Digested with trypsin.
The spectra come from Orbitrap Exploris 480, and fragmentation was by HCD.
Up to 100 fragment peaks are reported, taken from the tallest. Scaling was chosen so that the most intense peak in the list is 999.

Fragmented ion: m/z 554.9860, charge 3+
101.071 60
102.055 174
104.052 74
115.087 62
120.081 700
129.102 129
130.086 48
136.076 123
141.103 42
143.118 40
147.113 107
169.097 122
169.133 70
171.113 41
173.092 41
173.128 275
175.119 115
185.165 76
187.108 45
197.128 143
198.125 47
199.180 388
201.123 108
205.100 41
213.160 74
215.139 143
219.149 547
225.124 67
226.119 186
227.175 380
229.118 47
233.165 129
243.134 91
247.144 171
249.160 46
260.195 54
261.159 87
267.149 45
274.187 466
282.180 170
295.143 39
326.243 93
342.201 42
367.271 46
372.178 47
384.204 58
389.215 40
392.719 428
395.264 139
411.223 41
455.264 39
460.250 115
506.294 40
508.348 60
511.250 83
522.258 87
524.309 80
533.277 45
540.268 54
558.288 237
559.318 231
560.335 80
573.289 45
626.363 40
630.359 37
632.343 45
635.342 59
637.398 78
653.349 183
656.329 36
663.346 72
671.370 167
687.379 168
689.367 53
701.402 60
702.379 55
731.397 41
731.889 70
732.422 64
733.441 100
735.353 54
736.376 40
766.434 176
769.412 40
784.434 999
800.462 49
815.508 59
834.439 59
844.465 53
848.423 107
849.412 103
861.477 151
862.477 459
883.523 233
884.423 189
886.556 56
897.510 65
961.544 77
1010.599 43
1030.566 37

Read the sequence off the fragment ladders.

Converting the precursor at m/z 554.9860 (3+) to neutral mass gives 1661.936 Da.

y series, read from the C-terminus, starting from water plus a proton (19.018):
y1 175.119: +156.101 = R
y2 274.187: +99.068 = V
y3 389.215: +115.028 = D
y4 460.250: +71.035 = A
y5 559.318: +99.068 = V
y6 687.379: +128.061 = Q
y7 784.434: +97.055 = P
y8 897.510: +113.076 = L/I
y9 1010.599: +113.089 = L/I
Step from the last y ion to MH+: 652.34 = a gap, not read here

b ladder as read from the N-terminus, with a proton (1.007) as the base:
b2 243.134: +242.127 = possibly E + L/I, or K + N (order not shown)
b3 372.178: +129.044 = E
b5 540.268: +168.090 = possibly A + P (order not shown)
b6 653.349: +113.081 = L/I
b7 766.434: +113.085 = L/I

Sequence with mass gaps: <242.127>E<168.090>LLLPQVADVR. Any L could be I.

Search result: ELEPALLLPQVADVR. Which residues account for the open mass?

242.127 Da is EL, whose residues add up to 242.127.
168.090 Da is PA, whose residues add up to 168.090.
The whole peptide comes to 1661.935 Da, against 1661.936 measured.

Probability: 99%
Peak labels: 101.07 -> immonium Q, 102.06 -> a1+, 175.12 -> y1+, 215.14 -> a2+, 225.12 -> b2-H2O+, 243.13 -> b2+, 274.19 -> y2+, 282.18 -> int. PAL, 372.18 -> b3+, 384.20 -> y7-NH3++, 389.22 -> y3+, 392.72 -> y7++, 395.26 -> int. PALL, 411.22 -> int. LEPA, 460.25 -> y4+, 508.35 -> int. PALLL, 511.25 -> int. PQVAD, 522.26 -> b5-H2O+, 540.27 -> b5+, 559.32 -> y5+, 635.34 -> b6-H2O+, 653.35 -> b6+, 687.38 -> y6+, 766.43 -> b7+, 784.43 -> y7+, 897.51 -> y8+, 1010.60 -> y9+
Another precursor seems to contribute: LLVILPEANK (2+), giving 147.11 -> y1+, 227.18 -> b2+, 326.24 -> b3+, 558.29 -> y5+, 671.37 -> y6+, 883.52 -> y8+